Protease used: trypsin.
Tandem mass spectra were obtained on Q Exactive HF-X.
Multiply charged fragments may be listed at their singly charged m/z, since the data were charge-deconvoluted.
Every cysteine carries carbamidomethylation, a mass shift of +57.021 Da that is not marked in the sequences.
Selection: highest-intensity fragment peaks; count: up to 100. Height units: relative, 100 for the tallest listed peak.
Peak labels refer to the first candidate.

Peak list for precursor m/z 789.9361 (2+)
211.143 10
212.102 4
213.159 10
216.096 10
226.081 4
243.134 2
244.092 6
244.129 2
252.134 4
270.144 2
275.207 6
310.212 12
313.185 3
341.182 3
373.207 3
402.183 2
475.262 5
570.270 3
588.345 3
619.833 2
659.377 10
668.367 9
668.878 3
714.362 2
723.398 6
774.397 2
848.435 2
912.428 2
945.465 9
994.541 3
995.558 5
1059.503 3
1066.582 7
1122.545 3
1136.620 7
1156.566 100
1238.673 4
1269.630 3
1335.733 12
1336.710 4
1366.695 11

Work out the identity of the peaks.
475.262 y4, 588.345 y5 +I, 659.377 y6 +A, 774.397 y7 +D, 945.465 y9 +GN, 1059.503 y10 +N, 1156.566 y11 +P, 1269.630 y12 +I, 1366.695 y13 +P, 213.159 b2 +VL, 310.212 b3 +P, 570.270 y11-NH3++, 211.143 int(LP), 212.102 int(PN)

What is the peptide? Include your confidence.
VLPIPNGNDAISNVR 99%

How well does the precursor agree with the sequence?
The m/z calculates to 789.9336, so the error is +3.2 ppm.

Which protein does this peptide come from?
Aspartate--tRNA(Asp/Asn) ligase (aspS, B1XNY9, Picosynechococcus sp.), residues 328 to 342.

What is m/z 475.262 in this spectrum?
m/z 475.262 is due to y4, that is, the last 4 residues (SNVR), charge 1+.

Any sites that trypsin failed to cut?
There are none.